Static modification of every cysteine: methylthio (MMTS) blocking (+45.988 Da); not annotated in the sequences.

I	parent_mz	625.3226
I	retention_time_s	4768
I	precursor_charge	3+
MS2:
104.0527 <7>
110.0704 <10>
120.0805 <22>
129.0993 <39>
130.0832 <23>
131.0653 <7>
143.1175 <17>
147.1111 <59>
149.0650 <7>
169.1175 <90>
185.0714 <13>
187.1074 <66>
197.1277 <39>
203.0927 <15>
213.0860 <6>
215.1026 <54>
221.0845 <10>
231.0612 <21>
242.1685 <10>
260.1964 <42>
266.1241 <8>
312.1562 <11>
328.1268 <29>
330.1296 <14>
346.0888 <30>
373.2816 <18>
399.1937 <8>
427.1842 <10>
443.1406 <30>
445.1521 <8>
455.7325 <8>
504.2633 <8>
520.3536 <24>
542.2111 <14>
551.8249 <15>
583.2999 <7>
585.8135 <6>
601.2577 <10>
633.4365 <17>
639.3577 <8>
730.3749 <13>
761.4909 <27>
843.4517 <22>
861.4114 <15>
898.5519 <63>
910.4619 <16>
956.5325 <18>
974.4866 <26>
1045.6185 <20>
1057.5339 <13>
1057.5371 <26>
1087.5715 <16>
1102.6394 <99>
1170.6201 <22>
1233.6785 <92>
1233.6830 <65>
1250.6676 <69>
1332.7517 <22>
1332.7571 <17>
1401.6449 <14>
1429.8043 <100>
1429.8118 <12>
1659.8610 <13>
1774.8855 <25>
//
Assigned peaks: y1 +K 147.1111, y2 +L 260.1964, y3 +L 373.2816, y4 +F 520.3536, y5 +L 633.4365, y6 +Q 761.4909, y7 +H 898.5519, y8 +F 1045.6185, y9 +G 1102.6394, y9²⁺ 551.8249, y10 +M 1233.6830, y11 +V 1332.7517, y12 +P 1429.8043, y14 +DD 1659.8610, y15 +D 1774.8855, b2 +VD 215.1026, b3 +D 330.1296, b4 +D 445.1521, b5 +P 542.2111, a2 187.1074, internal PV 197.1277, internal DP 213.0860, internal DD 231.0612, internal HQ 266.1241, internal DPV 312.1562, internal DDD 346.0888, internal DDPV 427.1842, internal DDDP 443.1406, imm. M 104.0527, imm. H 110.0704, imm. F 120.0805
Putative IDs:
#1 VDDDPVMGFHQLFLLK: confident
Mods: none; Formula: C87H132N20O24S; Error: +0.8 ppm; Share of listed intensity explained: 58%; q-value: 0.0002; Observed mass: 1872.946 Da; Stretches of unproven order: none

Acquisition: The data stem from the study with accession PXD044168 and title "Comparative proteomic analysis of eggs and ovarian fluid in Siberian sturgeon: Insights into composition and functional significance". The sample material stems from Acipenser baerii. Proteins were cut into peptides with trypsin. MS instrument: Orbitrap Exploris 480.